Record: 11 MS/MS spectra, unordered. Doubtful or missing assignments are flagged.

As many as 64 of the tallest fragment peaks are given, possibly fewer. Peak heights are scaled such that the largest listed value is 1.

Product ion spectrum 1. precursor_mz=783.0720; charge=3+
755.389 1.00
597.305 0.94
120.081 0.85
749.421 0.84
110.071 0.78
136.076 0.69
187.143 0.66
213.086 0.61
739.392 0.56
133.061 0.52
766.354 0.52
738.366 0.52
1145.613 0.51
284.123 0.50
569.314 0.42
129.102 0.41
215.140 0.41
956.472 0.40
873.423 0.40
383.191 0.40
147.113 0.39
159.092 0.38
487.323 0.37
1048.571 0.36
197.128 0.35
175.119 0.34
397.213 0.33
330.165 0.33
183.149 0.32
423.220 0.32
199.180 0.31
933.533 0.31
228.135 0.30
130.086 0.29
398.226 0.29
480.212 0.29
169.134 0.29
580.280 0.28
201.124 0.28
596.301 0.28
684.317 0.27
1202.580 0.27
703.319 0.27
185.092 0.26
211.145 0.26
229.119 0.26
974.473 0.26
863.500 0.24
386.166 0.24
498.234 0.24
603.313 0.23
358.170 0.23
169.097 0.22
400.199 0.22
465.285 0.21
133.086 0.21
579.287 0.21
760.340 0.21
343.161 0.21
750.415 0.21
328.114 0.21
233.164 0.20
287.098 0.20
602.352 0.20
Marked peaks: 120.081 F immonium, 749.421 y6, 110.071 H immonium, 136.076 Y immonium, 1145.613 y10, 284.123 internal PDA, 129.102 y1-H2O, 956.472 b9-H2O, 873.423 b8, 147.113 y1, 487.323 y4, 1048.571 y9, 330.165 internal TLD, 933.533 y8, 130.086 y1-NH3, 1202.580 b11, 703.319 b6, 974.473 b9, 400.199 b3, 760.340 b7, 343.161 b6-H2O^2, 328.114 internal DPD, 602.352 y5
Possible identities:
1. YVHGVM[+15.9949]GLTLDPDAIFDVQIK 99%
Mass error: +0.5 ppm

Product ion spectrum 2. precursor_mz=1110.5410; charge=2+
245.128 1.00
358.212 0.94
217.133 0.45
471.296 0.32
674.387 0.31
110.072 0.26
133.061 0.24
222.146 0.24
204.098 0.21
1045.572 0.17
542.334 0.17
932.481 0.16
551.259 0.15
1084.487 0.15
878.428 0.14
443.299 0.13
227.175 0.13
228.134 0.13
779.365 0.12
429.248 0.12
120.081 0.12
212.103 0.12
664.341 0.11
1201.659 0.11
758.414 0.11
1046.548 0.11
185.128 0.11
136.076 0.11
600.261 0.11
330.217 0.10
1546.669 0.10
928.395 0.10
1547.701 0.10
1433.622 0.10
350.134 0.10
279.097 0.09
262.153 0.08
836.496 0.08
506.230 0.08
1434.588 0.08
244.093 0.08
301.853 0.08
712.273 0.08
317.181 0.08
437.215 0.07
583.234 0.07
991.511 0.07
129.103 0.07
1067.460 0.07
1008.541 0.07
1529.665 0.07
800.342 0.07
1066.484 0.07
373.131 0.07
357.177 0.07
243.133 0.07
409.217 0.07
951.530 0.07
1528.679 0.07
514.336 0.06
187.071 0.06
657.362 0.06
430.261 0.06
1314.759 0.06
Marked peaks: 358.212 internal LPF, 471.296 internal LPFL, 674.387 y6, 133.061 y1, 204.098 y2, 542.334 internal PFLIA, 1084.487 b11, 228.134 b3, 429.248 internal ALPF, 120.081 F immonium, 136.076 Y immonium, 600.261 b6, 928.395 b9, 1433.622 b14, 350.134 internal YDA, 712.273 b7-NH3, 317.181 y3, 583.234 b6-NH3, 1067.460 b11-NH3, 1529.665 b15-NH3, 800.342 b8, 1066.484 b11-H2O, 357.177 b4, 1528.679 b15-H2O, 187.071 y2-NH3, 657.362 y6-NH3, 430.261 y4
Possible identities:
1. GGLENEEAQGVYDALPFLIAN 99%
Mass error: -3.2 ppm

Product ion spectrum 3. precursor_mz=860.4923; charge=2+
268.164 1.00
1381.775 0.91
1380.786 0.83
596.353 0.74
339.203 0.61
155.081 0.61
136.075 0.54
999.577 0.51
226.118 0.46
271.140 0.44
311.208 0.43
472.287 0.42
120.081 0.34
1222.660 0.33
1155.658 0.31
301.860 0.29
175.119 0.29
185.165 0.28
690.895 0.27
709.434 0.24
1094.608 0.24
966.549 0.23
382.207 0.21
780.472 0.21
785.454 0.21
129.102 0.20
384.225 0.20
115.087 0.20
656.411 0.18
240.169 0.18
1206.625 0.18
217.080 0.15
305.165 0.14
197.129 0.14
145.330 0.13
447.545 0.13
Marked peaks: 596.353 y5, 271.140 b3, 1222.660 y10, 175.119 y1, 709.434 y6, 1094.608 y9, 966.549 y8, 780.472 y7, 384.225 b4, 115.087 a2
Possible identities:
1. AAQLLQQWALPLNPR via the M+1 peak 99%

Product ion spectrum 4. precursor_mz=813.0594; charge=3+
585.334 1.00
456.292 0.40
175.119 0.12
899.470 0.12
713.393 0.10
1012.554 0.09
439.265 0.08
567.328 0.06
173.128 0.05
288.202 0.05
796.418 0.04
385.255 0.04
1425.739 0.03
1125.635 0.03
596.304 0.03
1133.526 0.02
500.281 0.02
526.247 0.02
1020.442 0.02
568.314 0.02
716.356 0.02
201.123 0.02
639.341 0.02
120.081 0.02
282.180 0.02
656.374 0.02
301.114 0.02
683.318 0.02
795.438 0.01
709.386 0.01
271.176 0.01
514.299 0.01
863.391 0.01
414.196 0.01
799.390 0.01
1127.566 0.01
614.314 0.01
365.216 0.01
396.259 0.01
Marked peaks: 175.119 y1, 288.202 y2, 1133.526 b10, 500.281 y4, 1020.442 b9, 716.356 y6, 120.081 F immonium, 683.318 b6-H2O, 271.176 y2-NH3, 863.391 y7, 799.390 y7-CH4SO, 1127.566 y11-CH4SO
Possible identities:
1. ELSHYAN[+0.9840]GFLIGSALM[+15.9949]SEPDLR 85%
Mass error: -2.8 ppm

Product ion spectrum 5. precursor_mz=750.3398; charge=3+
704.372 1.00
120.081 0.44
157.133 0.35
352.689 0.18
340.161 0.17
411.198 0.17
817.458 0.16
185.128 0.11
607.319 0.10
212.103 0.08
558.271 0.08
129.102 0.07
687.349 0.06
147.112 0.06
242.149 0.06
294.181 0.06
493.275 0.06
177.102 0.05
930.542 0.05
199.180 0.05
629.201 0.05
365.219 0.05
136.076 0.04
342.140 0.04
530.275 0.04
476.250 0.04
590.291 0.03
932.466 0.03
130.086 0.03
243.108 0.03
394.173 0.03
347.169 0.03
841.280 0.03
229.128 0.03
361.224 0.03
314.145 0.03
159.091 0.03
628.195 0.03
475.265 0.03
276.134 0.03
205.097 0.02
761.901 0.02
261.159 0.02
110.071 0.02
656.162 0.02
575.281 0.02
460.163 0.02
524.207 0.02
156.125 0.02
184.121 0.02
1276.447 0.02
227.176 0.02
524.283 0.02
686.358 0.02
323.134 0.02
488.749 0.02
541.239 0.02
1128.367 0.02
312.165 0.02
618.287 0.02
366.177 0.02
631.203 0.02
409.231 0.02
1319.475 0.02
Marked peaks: 704.372 y6, 120.081 F immonium, 157.133 a2, 352.689 y6^2, 340.161 internal PNQ, 411.198 internal PNQA, 817.458 y7, 185.128 b2, 607.319 y5, 212.103 internal PN, 129.102 y1-H2O, 687.349 y6-NH3, 147.112 y1, 242.149 b3, 294.181 y2, 493.275 y4, 177.102 internal GF-CO, 930.542 y8, 199.180 internal LI-CO, 365.219 y3, 476.250 y4-NH3, 590.291 y5-NH3, 130.086 y1-NH3, 243.108 internal NQ, 347.169 internal QAF, 314.145 internal NQA, 628.195 b6, 475.265 y4-H2O, 276.134 internal GFA, 205.097 internal GF, 261.159 internal FL, 227.176 internal LI, 409.231 y7^2, 1319.475 b13
Possible identities:
1. AIGFADPDSTSGFLIPNQAFK, carrying an iron(III) ion in place of three protons (+52.911 Da) at an undetermined site 90%

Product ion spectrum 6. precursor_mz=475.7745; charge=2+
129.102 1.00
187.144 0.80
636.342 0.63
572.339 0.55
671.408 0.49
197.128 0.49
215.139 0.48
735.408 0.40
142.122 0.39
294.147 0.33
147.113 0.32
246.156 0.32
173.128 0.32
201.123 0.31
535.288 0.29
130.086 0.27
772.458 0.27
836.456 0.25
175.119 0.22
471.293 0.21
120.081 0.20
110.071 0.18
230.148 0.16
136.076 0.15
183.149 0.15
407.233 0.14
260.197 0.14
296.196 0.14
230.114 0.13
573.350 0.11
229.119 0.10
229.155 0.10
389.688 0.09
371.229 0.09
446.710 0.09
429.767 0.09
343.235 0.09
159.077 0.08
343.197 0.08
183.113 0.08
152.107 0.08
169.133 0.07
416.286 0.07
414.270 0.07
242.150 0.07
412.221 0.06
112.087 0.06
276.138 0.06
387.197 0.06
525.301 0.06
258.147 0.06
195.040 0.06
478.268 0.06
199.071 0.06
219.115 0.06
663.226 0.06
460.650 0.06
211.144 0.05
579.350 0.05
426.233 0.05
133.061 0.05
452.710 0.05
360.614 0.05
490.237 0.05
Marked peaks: 129.102 y1-H2O, 187.144 a2, 636.342 y6, 572.339 y6-CH4SO, 671.408 y7-CH4SO, 197.128 b2-H2O, 215.139 b2, 735.408 y7, 294.147 y2, 147.113 y1, 535.288 y5, 130.086 y1-NH3, 772.458 y8-CH4SO, 836.456 y8, 471.293 y5-CH4SO, 230.148 y2-CH4SO, 407.233 y3, 296.196 b3-H2O, 230.114 internal TGA, 343.235 y3-CH4SO, 343.197 internal TGAL, 414.270 y4-CH4SO, 242.150 internal GAL, 276.138 y2-H2O, 525.301 b6-H2O, 478.268 y4
Possible identities:
1. ITVTGALM[+15.9949]K via the M+1 peak 99%

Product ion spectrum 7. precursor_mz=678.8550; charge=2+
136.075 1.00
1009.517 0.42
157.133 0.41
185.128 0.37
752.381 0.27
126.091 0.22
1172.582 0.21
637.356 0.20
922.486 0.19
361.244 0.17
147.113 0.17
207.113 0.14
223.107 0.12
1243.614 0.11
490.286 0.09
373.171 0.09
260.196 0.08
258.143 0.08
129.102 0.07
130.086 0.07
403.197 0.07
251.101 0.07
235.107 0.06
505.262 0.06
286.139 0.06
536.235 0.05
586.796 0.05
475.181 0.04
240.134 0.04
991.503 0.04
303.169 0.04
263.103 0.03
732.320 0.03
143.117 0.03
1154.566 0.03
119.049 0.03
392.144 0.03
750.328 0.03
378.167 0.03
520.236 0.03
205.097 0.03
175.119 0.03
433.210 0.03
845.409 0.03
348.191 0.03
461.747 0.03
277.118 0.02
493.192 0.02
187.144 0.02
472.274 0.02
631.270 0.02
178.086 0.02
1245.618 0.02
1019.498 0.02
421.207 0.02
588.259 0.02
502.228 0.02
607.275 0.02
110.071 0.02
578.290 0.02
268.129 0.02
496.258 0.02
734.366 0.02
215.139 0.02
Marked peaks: 136.075 Y immonium, 1009.517 y8, 157.133 a2, 185.128 b2, 752.381 y6, 126.091 K(ac)-NH3 immonium, 1172.582 y9, 637.356 y5, 922.486 y7, 361.244 y3, 147.113 y1, 207.113 internal AY-CO, 223.107 internal YS-CO, 1243.614 y10, 490.286 y4, 373.171 internal SK[+42.0106]D, 260.196 y2, 258.143 internal SK[+42.0106], 129.102 y1-H2O, 130.086 y1-NH3, 403.197 internal YSK[+42.0106]-H2O, 251.101 internal YS, 235.107 internal AY, 505.262 y8^2, 286.139 internal K[+42.0106]D, 536.235 internal YSK[+42.0106]D, 586.796 y9^2, 240.134 internal SK[+42.0106]-H2O, 991.503 y8-H2O, 303.169 b5^2, 263.103 internal DF, 143.117 K(ac) immonium, 1154.566 y9-H2O, 392.144 internal DFE, 378.167 internal FET, 520.236 internal SK[+42.0106]DF, 433.210 internal K[+42.0106]DF, 348.191 b3, 461.747 y7^2, 277.118 internal FE, 493.192 internal DFET, 187.144 internal TL-CO, 472.274 y4-H2O, 421.207 internal YSK[+42.0106], 496.258 y8-H2O^2, 734.366 y6-H2O, 215.139 internal TL
Possible identities:
1. IAYSK[+42.0106]DFETLK 90%
Mass error: -1.4 ppm

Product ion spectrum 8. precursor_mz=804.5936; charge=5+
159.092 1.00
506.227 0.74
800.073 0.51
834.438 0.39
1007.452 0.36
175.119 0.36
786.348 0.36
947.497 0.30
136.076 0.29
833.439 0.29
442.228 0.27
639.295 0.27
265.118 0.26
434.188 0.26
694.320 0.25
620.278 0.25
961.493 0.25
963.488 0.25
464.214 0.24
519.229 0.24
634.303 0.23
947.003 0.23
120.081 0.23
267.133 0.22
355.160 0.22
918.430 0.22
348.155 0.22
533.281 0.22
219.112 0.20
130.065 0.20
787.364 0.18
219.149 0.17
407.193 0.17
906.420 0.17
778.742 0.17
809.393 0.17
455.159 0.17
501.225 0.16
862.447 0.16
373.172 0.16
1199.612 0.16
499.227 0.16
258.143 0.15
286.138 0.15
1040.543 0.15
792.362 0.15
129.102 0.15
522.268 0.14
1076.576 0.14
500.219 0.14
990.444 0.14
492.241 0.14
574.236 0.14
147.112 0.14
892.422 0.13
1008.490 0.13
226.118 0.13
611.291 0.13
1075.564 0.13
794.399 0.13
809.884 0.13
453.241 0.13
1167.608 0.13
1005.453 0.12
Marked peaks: 159.092 W immonium, 506.227 y4, 800.073 y21^3, 442.228 y4-CH4SO, 694.320 b7, 620.278 b6-NH3, 918.430 y8, 809.393 y14^2, 1199.612 y21^2, 129.102 y1-H2O, 522.268 b5, 147.112 y1, 892.422 b9, 226.118 b2, 1167.608 y21-CH4SO^2, 1005.453 y9
Possible identities:
1. QPAPQDGPTNQDWWPNQLSLKPLHQHSPLSDPM[+15.9949]DK 75%
2. QPAPQN[+0.9840]GPTNQDWWPNQLSLKPLHQHSPLSDPM[+15.9949]DK 5%

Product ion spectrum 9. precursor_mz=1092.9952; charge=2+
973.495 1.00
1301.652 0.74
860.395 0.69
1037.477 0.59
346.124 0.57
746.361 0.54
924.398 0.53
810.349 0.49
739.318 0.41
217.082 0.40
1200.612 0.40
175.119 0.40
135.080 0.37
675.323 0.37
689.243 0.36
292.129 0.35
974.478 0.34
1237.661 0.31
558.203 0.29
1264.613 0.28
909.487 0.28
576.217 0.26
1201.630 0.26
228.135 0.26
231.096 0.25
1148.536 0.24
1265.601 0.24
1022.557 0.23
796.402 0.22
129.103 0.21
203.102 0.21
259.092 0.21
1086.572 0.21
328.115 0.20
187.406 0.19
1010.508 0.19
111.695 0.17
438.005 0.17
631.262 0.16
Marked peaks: 1037.477 y9, 346.124 internal ESE, 924.398 y8, 810.349 y7, 739.318 y6, 175.119 y1, 689.243 b6-H2O, 558.203 b5-H2O, 1264.613 y11, 576.217 b5, 231.096 b2, 1148.536 b10, 796.402 y14-H2O^2, 203.102 a2, 328.115 internal ESE-H2O
Possible identities:
1. TESEEMLTNLLNAGM[+31.9898]NVMR 20%
2. TESEEMLTNLLNAGMNVM[+31.9898]R 15%

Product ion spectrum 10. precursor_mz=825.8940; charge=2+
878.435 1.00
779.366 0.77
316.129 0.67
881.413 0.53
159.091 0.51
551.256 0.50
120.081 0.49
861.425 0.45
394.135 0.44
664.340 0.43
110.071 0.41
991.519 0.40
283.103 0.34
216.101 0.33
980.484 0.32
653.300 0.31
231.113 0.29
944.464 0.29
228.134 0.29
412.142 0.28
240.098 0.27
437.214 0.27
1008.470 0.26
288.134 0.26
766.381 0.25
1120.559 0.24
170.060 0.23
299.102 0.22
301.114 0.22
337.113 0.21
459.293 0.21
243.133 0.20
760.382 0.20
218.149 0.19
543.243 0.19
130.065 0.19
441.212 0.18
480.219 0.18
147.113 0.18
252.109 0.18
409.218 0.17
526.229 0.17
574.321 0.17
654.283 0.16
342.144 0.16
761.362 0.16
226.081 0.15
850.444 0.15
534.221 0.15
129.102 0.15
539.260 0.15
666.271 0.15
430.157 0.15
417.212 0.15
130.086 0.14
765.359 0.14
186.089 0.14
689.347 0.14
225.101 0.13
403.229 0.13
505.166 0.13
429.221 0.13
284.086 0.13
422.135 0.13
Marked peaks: 316.129 b2, 159.091 W immonium, 861.425 y8, 944.464 y9-CH4SO, 1008.470 y9, 288.134 a2, 459.293 y4, 760.382 y7, 218.149 y2, 147.113 y1, 526.229 b4-NH3, 574.321 y5, 129.102 y1-H2O, 130.086 y1-NH3, 689.347 y6, 429.221 b3
Possible identities:
1. WELNVM[+15.9949]TADDLQAK via the M+1 peak 95%
2. WELN[+0.9840]VM[+15.9949]TADDLQAK 5%

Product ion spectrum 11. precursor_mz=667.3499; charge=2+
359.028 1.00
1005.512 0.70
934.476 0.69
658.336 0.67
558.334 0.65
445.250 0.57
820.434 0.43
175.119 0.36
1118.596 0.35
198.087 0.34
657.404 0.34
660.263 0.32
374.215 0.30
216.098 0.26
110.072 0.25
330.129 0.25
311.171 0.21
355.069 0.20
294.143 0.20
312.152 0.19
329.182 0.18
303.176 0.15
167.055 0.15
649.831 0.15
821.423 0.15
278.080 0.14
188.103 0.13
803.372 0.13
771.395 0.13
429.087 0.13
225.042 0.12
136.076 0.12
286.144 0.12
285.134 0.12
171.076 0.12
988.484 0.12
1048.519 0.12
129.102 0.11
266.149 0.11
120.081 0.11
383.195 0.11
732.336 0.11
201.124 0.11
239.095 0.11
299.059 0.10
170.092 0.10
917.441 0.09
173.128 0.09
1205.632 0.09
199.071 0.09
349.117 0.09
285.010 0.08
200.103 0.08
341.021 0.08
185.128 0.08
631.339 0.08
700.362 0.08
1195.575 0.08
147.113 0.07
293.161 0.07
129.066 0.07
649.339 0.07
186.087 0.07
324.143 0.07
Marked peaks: 1005.512 y9, 934.476 y8, 658.336 p-H2O^2, 558.334 y5, 445.250 y4, 820.434 y7, 175.119 y1, 1118.596 y10, 198.087 b2-H2O, 657.404 y6, 660.263 b6-NH3, 374.215 y3, 216.098 b2, 311.171 b3-H2O, 312.152 b3-NH3, 329.182 b3, 303.176 y2, 278.080 internal NM[+31.9898], 188.103 a2, 988.484 y9-NH3, 383.195 b4-NH3, 201.124 internal SL, 917.441 y8-NH3, 173.128 internal SL-CO, 1205.632 y11, 199.071 b2-NH3, 349.117 internal ANM[+31.9898], 200.103 internal AQ, 185.128 internal LA, 186.087 internal AN
Possible identities:
1. QSLANM[+31.9898]VLAAQR 90%
Mass error: +2.4 ppm

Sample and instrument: Digested with trypsin. Data were collected with HCD fragmentation on Q Exactive.